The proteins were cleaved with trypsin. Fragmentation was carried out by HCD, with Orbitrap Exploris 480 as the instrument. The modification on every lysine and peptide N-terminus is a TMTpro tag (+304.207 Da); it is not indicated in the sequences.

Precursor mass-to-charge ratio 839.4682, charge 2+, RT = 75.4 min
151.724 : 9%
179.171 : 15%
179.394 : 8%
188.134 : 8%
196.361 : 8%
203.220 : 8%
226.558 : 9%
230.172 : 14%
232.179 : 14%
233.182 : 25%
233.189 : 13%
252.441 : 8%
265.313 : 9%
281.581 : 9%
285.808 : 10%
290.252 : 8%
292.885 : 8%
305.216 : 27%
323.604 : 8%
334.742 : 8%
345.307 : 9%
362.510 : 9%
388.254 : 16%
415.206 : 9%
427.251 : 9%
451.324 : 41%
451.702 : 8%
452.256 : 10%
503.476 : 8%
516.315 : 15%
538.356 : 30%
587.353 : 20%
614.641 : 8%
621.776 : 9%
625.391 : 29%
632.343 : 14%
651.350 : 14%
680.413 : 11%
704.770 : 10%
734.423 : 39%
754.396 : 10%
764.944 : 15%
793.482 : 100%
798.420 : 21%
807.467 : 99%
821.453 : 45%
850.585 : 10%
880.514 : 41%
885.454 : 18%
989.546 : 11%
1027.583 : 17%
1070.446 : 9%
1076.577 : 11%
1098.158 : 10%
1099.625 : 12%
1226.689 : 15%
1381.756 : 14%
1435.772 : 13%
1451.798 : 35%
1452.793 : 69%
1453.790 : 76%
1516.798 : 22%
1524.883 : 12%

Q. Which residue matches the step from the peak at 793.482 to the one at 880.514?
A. The residue mass of serine (S) is 87.032, which matches the gap of 87.032.

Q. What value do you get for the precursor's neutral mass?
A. Applying (m/z − 1.00728) × 2 yields 1676.922 Da.

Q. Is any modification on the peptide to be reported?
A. Yes, the peptide has oxidation on M1.

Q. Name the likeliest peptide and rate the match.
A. M(+15.99)QAFSPASSK
Confidence: high

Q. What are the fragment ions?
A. y5 793.482; prec-CH4SO++ 807.467; b5-CH4SO 821.453; y6 880.514; y1 451.324; b4-CH4SO 734.423; y2 538.356; y3 625.391; whole tag 305.216; b4 798.420; b3-CH4SO 587.353; b5 885.454; y7 1027.583; b2-CH4SO 516.315; y9 1226.689; b3 651.350; b7-CH4SO 989.546; b8-CH4SO 1076.577; b1 452.256